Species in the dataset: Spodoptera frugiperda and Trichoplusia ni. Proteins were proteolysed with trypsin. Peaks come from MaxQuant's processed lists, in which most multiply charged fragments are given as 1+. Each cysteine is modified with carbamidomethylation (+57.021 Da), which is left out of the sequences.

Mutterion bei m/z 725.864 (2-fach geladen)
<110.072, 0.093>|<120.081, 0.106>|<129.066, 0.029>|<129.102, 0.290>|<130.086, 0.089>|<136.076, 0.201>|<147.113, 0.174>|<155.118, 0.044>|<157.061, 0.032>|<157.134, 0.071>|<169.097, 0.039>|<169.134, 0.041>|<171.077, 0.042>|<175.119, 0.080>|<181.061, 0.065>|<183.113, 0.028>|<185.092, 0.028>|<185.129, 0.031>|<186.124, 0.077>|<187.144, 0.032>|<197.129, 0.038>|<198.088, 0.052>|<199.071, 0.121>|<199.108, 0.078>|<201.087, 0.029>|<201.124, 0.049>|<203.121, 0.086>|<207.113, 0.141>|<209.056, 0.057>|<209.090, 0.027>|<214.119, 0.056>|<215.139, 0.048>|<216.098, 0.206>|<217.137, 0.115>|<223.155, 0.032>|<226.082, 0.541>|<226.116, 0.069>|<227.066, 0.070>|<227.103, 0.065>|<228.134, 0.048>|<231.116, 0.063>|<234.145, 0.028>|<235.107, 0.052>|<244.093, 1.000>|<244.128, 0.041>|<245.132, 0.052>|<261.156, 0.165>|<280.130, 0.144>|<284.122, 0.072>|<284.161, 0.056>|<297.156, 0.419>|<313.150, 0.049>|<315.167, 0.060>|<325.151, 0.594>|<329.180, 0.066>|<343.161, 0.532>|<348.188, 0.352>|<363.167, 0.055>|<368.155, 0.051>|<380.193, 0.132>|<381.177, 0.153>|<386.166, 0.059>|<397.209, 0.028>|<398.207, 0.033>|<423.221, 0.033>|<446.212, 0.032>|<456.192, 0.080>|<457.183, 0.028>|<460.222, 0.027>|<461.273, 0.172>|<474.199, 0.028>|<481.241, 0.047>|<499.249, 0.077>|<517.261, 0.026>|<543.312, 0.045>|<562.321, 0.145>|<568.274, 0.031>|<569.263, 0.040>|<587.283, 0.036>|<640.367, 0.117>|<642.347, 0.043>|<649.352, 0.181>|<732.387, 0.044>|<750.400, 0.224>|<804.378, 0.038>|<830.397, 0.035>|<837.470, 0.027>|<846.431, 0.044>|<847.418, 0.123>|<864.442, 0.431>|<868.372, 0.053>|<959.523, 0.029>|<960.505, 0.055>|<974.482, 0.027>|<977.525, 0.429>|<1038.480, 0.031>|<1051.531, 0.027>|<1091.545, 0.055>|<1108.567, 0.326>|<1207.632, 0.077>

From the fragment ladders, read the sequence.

The 2+ precursor ion, m/z 725.864, has neutral mass 1449.713 Da.

Here is the y series, read from the C-terminus and starting from water plus a proton (19.018):
y1 147.113: +128.095 = K
y2 261.156: +114.043 = N
y3 348.188: +87.032 = S
y4 461.273: +113.085 = L/I
y5 562.321: +101.048 = T
y6 649.352: +87.031 = S
y7 750.400: +101.048 = T
y8 864.442: +114.042 = N
y9 977.525: +113.083 = L/I
y10 1108.567: +131.042 = M
y11 1207.632: +99.065 = V
From: last y ion; to: whole peptide (MH+); difference: 243.09 = a mass that would fit D + Q, or E + N, or G + W

b ladder as read from the N-terminus, with a proton (1.007) as the base:
b2 244.093: +243.086 = a mass that would fit D + Q, or E + N, or G + W
b3 343.161: +99.068 = V
b4 474.199: +131.038 = M
b5 587.283: +113.084 = L/I

Together the steps give [243.086]VMLNTSTLSNK, with each open stretch written as its mass. I and L are not distinguished.

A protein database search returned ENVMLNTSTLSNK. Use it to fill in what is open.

243.086 Da is EN, whose residues add up to 243.086.
Calculated mass 1449.713 Da; observed 1449.713 Da.

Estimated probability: 99%
Identified fragments:
ion	m/z
y1	147.11
y2	261.16
y3	348.19
y4	461.27
y5	562.32
y6	649.35
y7	750.40
y8	864.44
y9	977.53
y10	1108.57
y11	1207.63
b2	244.09
b3	343.16
b4	474.20
b5	587.28
y1-H2O	129.10
y1-NH3	130.09
y2-NH3	244.13
y7-H2O	732.39
y8-H2O	846.43
y8-NH3	847.42
y9-H2O	959.52
y9-NH3	960.51
y10-NH3	1091.55
b2-H2O	226.08
b2-NH3	227.07
b3-H2O	325.15
b4-H2O	456.19
a2	216.10
a3	315.17
internal LS-H2O	183.11
internal NV-CO	186.12
internal TL-CO	187.14
internal TL-H2O	197.13
internal LS	201.12
internal VM-CO	203.12
internal NV	214.12
internal TL	215.14
internal ML-CO	217.14
internal LN	228.13
internal VM	231.12
internal ML	245.13
internal LNT	329.18
internal MLNT	460.22